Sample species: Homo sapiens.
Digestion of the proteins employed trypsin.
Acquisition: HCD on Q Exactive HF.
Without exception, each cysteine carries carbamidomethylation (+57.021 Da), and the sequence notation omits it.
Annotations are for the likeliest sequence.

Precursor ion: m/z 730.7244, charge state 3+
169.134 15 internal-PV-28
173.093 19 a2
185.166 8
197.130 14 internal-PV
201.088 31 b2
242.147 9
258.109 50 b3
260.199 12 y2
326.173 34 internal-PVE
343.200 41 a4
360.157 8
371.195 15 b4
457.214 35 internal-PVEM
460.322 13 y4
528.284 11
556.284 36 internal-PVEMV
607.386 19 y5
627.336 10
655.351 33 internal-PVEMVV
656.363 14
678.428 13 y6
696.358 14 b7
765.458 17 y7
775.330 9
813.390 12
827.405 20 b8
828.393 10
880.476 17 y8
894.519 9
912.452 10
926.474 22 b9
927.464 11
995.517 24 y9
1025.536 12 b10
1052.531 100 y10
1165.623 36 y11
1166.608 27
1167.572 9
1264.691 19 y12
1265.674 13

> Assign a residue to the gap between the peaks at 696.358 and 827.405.
Spacing 131.047 -> methionine (M), residue mass 131.040.

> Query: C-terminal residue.
Lysine, written K.

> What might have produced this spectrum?
AEGIPVEMVVIGDDSAFTVLK, firm, 99%

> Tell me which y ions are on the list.
y2, y4, y5, y6, y7, y8, y9, y10, y11 and y12.

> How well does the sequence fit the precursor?
theoretical_mz=730.7169; error=+10.2 ppm.

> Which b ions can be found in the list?
b2, b3, b4, b7, b8, b9 and b10.